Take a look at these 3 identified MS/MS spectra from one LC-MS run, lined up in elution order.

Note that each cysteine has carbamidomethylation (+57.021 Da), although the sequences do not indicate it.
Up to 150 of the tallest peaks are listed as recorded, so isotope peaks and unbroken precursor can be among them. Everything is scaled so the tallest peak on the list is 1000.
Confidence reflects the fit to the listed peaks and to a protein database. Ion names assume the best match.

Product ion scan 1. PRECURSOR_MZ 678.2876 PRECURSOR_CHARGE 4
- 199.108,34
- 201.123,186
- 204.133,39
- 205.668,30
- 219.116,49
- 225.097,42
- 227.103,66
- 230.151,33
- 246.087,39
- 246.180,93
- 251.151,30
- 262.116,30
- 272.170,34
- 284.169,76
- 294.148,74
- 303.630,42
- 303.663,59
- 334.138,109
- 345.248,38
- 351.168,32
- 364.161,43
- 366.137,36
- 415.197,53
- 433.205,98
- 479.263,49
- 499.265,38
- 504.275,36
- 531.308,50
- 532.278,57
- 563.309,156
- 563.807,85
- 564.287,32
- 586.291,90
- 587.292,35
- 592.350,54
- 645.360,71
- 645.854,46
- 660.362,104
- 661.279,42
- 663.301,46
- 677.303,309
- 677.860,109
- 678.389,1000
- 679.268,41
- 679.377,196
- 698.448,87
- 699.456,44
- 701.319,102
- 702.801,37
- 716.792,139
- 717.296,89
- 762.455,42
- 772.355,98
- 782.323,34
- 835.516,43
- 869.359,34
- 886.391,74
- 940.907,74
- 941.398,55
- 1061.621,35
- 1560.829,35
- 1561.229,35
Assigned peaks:
- y2 +HK, 284.169
- y4 +SQ, 499.265
- y5 +S, 586.291
- y6 +D, 701.319
- y6 2+, 351.168
- y7 +A, 772.355
- y8 +N, 886.391
- b2 +HS, 225.097
- b13 2+, 716.792
- b14 2+ +M, 782.323
- y8-NH3, 869.359
- y5 13C, 587.292
- b13 2+ 13C, 717.296
Rank 1: HSDDNGQNHLEGQMNFNADSSQHK
Chance of being right: 0.90
Molecular formula: C108H160N38O43S
Backbone bonds with an ion: 9 of 23
From protein: Glycoprotein-N-acetylgalactosamine 3-beta-galactosyltransferase 1 (C1GALT1, Q9NS00)
Species: Homo sapiens

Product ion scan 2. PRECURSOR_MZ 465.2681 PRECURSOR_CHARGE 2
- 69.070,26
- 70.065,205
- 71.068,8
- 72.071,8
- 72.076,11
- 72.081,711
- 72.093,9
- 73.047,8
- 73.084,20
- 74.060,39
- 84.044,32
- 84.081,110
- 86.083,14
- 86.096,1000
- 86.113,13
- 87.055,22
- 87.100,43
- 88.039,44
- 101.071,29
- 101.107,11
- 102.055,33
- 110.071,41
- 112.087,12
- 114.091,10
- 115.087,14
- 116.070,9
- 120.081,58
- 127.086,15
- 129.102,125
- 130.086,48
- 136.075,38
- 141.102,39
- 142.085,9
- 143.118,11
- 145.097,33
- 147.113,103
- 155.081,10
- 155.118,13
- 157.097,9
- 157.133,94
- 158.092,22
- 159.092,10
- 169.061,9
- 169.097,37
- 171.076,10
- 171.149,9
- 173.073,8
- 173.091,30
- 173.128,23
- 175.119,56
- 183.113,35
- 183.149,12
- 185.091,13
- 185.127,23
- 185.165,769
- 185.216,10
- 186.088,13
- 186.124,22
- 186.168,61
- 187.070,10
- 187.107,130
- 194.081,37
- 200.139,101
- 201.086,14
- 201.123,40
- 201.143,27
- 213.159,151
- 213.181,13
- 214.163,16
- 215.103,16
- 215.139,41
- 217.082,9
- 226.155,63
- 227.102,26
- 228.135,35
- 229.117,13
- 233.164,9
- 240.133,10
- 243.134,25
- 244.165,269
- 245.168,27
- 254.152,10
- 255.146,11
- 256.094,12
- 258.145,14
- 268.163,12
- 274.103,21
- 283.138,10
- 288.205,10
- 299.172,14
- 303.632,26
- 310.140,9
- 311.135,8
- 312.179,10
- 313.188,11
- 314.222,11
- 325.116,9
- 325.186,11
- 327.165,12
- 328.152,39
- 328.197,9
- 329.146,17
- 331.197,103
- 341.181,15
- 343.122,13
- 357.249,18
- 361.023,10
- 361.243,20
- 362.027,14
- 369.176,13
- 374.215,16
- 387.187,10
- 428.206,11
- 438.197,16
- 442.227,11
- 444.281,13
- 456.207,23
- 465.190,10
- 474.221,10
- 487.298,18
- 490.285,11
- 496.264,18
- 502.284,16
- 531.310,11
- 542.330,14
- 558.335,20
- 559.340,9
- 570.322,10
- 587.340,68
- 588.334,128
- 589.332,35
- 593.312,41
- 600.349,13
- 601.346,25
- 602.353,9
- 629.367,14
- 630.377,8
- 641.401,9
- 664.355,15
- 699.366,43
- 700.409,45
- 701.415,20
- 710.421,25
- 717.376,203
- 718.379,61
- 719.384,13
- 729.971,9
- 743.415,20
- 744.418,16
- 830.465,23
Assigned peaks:
- y1 +K, 147.113
- y2 +P, 244.165
- y3 +S, 331.197
- y4 +L, 444.281
- y5 +S, 531.310
- y6 +G, 588.334
- y7 +E, 717.376
- y8 +I, 830.465
- b2 +VI, 213.159
- y1-H2O, 129.102
- y1-NH3, 130.086
- y2-H2O, 226.155
- y3-H2O, 313.188
- y6-H2O, 570.322
- y7-H2O, 699.366
- a2, 185.165
- int SP-CO, 157.097
- int EG-H2O, 169.061
- int SL-CO, 173.128
- int SL-H2O, 183.113
- int SP, 185.091
- int EG, 187.070
- int SL, 201.123
- int IE-CO, 215.139
- int GSL-H2O, 240.133
- int IE, 243.134
- int EGS-H2O, 256.094
- int GSL, 258.145
- int EGS, 274.103
- int IEGS, 387.187
- immonium P, 70.065
- immonium V, 72.081
- immonium E-H2O, 84.044
- immonium K-NH3, 84.081
- immonium L/I, 86.096
- immonium K, 101.107
- immonium E, 102.055
- immonium P 13C, 71.068
- immonium V 13C, 73.084
- immonium L/I 13C, 87.100
- b2 13C, 214.163
- y2 13C, 245.168
- y7 13C, 718.379
- y7 13C2, 719.384
Rank 1: VIEGSLSPK
Chance of being right: 0.99
Molecular formula: C41H72N10O14
Backbone bonds with an ion: 8 of 8
From protein: SURP and G-patch domain-containing protein 2 (SUGP2, Q8IX01)
Species: Homo sapiens

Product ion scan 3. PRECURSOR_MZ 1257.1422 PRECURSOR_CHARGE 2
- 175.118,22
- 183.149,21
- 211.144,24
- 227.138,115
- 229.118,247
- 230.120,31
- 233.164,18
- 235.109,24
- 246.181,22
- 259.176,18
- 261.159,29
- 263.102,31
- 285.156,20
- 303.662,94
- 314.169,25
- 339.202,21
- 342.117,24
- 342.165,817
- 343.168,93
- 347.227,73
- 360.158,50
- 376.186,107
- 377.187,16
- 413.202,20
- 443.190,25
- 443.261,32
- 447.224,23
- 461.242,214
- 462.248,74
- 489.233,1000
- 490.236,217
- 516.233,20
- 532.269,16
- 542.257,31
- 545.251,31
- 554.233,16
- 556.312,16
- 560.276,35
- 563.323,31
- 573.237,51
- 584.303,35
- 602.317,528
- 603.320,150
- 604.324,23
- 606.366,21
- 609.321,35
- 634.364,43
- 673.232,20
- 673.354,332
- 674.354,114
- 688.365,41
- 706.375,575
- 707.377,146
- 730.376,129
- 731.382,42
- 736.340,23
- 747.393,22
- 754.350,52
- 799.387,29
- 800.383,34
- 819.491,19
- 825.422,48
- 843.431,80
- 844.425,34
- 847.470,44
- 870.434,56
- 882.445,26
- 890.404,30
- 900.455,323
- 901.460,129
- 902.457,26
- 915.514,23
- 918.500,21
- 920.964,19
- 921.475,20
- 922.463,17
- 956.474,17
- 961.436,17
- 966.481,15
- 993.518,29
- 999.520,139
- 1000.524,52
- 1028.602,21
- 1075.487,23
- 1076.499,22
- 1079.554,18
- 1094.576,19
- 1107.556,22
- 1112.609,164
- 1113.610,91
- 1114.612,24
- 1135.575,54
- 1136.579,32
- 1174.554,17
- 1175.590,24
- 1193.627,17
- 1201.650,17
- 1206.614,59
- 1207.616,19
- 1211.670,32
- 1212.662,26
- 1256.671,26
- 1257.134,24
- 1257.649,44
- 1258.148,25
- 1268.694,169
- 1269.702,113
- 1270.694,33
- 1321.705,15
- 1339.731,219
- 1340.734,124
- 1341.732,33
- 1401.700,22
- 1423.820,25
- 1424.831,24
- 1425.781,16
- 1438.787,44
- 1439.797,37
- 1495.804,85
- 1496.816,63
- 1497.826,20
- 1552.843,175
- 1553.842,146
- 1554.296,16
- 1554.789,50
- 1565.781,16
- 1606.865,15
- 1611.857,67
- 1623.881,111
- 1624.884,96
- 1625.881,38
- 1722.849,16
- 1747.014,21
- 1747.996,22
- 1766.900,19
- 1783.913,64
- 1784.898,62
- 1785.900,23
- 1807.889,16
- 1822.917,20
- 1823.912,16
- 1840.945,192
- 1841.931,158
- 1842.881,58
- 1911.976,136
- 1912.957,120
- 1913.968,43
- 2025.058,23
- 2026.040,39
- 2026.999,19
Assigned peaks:
- y2 +VK, 246.181
- y3 +T, 347.227
- y5 +FD, 609.321
- y6 +P, 706.375
- y7 +H, 843.431
- y8 +G, 900.455
- y9 +V, 999.520
- y10 +L, 1112.609
- y11 +V, 1211.670
- y12 +G, 1268.694
- y13 +A, 1339.731
- y14 +V, 1438.787
- y15 +G, 1495.804
- y16 +G, 1552.843
- y17 +A, 1623.881
- y18 +C, 1783.913
- y19 +G, 1840.945
- y19 2+, 920.964
- y20 +A, 1911.976
- y20 2+, 956.474
- y21 +L, 2025.058
- b2 +(ac)-AL, 227.138
- b3 +D, 342.165
- b4 +F, 489.233
- b5 +L, 602.317
- b6 +A, 673.354
- b7 +G, 730.376
- b8 +C, 890.404
- b9 +A, 961.436
- b11 +GG, 1075.487
- b12 +V, 1174.554
- b19, 1807.889
- y6-H2O, 688.365
- y7-H2O, 825.422
- y8-H2O, 882.445
- y13-H2O, 1321.705
- y17-NH3, 1606.865
- y18-NH3, 1766.900
- y19-H2O, 1822.917
- y23-NH3 2+, 1135.575
- b5-H2O, 584.303
- a3, 314.169
- int LD, 229.118
- int FL-CO, 233.164
- int DF-CO, 235.109
- int FL, 261.159
- int DF, 263.102
- int AGGV, 285.156
- int LDF, 376.186
- int DFLA, 447.224
- int LD 13C, 230.120
- b3 13C, 343.168
- int LDF 13C, 377.187
- b4 13C, 490.236
- b5 13C, 603.320
- b5 13C2, 604.324
- b6 13C, 674.354
- y6 13C, 707.377
- b7 13C, 731.382
- y8 13C, 901.460
- y8 13C2, 902.457
- y9 13C, 1000.524
- b11 13C, 1076.499
- y10 13C, 1113.610
- y10 13C2, 1114.612
- y12 13C, 1269.702
- y13 13C, 1340.734
- y13 13C2, 1341.732
- y14 13C, 1439.797
- y15 13C, 1496.816
- y15 13C2, 1497.826
- y16 13C, 1553.842
- y17 13C, 1624.884
- y17 13C2, 1625.881
- y19-H2O 13C, 1823.912
Rank 1: (ac)-ALDFLAGCAGGVAGVLVGHPFDTVK
Chance of being right: 0.99
Molecular formula: C114H177N29O33S
Backbone bonds with an ion: 21 of 24
From protein: Mitochondrial basic amino acids transporter (SLC25A29, Q8N8R3)
Species: Homo sapiens

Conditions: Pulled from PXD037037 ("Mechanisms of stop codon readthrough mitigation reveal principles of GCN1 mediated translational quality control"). Organisms in this study: Caenorhabditis elegans and Homo sapiens. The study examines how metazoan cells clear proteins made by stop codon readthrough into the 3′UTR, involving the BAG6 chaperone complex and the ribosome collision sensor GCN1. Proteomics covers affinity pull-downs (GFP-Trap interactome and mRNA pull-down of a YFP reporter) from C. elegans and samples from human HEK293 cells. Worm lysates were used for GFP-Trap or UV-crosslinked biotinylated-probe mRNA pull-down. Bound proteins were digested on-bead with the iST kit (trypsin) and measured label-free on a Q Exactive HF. The peptides result from digestion with trypsin. The mass spectrometer used was Q Exactive HF, with HCD as the fragmentation method.